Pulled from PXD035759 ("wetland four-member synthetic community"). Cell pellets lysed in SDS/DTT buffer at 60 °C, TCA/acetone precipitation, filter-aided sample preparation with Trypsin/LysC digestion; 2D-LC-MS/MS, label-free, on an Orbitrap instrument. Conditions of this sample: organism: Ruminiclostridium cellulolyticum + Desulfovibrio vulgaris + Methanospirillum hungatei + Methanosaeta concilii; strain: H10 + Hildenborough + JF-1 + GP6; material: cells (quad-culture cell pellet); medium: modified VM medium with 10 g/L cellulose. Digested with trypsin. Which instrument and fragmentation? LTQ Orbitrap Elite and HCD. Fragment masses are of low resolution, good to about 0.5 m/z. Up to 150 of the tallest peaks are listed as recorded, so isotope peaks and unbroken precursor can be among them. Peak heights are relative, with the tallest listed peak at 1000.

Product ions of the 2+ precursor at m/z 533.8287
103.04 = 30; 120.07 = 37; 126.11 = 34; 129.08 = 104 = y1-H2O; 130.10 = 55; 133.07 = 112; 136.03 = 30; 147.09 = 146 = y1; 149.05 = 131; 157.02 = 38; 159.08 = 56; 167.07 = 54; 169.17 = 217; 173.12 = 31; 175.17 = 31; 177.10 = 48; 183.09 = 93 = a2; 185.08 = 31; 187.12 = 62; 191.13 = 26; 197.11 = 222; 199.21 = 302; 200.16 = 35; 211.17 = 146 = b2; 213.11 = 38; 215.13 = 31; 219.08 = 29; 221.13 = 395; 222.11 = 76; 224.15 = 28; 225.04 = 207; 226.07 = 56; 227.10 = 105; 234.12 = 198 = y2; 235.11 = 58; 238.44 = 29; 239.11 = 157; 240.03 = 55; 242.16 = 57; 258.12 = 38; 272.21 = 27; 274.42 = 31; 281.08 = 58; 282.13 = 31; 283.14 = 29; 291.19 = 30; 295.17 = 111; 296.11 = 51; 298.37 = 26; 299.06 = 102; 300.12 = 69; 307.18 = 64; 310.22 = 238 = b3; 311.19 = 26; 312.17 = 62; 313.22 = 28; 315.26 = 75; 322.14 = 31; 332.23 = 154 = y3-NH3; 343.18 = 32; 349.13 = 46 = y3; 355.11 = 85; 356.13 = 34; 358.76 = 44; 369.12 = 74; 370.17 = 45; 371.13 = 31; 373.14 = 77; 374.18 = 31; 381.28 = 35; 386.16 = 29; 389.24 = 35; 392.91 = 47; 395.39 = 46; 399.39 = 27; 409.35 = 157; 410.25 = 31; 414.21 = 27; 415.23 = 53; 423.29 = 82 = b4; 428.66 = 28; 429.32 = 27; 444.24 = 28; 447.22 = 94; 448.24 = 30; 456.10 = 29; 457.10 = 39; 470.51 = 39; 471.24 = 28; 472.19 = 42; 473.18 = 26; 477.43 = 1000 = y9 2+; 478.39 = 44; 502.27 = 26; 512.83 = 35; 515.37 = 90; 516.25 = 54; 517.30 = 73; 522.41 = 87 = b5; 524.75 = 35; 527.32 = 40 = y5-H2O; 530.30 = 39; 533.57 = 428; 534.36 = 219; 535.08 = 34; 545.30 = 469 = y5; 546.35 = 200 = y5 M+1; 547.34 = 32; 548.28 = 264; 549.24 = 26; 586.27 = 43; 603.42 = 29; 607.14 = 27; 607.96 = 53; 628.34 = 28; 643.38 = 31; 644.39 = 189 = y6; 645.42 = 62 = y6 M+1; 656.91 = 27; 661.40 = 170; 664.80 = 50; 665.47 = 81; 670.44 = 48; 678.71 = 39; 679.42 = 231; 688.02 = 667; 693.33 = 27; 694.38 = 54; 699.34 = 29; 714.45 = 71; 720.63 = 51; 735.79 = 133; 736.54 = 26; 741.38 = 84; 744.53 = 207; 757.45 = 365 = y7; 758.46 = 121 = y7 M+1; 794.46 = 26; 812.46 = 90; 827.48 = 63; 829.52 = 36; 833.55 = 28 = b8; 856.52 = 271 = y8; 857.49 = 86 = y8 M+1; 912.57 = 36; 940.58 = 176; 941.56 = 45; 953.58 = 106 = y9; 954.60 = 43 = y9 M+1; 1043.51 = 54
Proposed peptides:
1. IPVLVPVDSK - very strong
Elemental formula: C50H87N11O14
Calculated monoisotopic mass: 1065.6434 Da
Precursor error: -0.5 ppm
Explained intensity: 32%
Cleavages seen: 8 of 9
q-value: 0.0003
Measured neutral mass: 1065.643 Da